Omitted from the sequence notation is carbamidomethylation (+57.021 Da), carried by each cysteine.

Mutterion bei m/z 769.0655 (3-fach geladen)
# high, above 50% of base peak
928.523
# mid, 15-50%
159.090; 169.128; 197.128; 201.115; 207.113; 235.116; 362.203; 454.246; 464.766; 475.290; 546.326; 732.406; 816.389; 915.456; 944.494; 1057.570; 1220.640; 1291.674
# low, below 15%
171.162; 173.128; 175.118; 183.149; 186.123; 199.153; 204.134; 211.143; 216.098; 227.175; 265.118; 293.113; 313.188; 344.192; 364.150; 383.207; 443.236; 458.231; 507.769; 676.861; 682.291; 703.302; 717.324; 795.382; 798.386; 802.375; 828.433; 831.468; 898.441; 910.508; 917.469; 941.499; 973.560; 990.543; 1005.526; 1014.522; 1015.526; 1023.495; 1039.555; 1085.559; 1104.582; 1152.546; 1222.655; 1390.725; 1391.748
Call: ISDWTNVVVAYEPVWAIGTGK, confident
Modified residues: none; Molecular formula: C108H161N25O31; Calculated mass: 2304.1790 Da; Cleavages seen: 13 of 20; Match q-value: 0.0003; Residues the ladder does not order: I1-N6, G18-T19, G20-K21
Ions assigned:
m/z 159.090: imm W
m/z 173.128: a2
m/z 186.123: y2-H2O
m/z 197.128: int(PV)
m/z 204.134: y2
m/z 216.098: int(TN)
m/z 265.118: int(YE-CO)
m/z 293.113: int(YE)
m/z 313.188: int(NVV)
m/z 344.192: y4-H2O
m/z 362.203: y4
m/z 364.150: int(AYE)
m/z 383.207: int(PVW)
m/z 454.246: int(PVWA)
m/z 464.766: y9(2+)
m/z 475.290: y5
m/z 546.326: y6
m/z 717.324: b6
m/z 732.406: y7
m/z 798.386: b7-H2O
m/z 816.389: b7
m/z 831.468: y8
m/z 898.441: b8-NH3
m/z 910.508: y9-H2O
m/z 915.456: b8
m/z 928.523: y9
m/z 1014.522: b9
m/z 1015.526: b9 iso1
m/z 1039.555: y10-H2O
m/z 1057.570: y10
m/z 1085.559: b10
m/z 1220.640: y11
m/z 1291.674: y12
m/z 1390.725: y13

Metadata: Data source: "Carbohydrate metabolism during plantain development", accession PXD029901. Sample source (organism): Musa AAB Group. Sample conditions: material: fruit pulp; extract: phenol extraction, ammonium acetate precipitation, tryptic digest. Digestion of the proteins employed trypsin. Spectra were acquired on Q Exactive.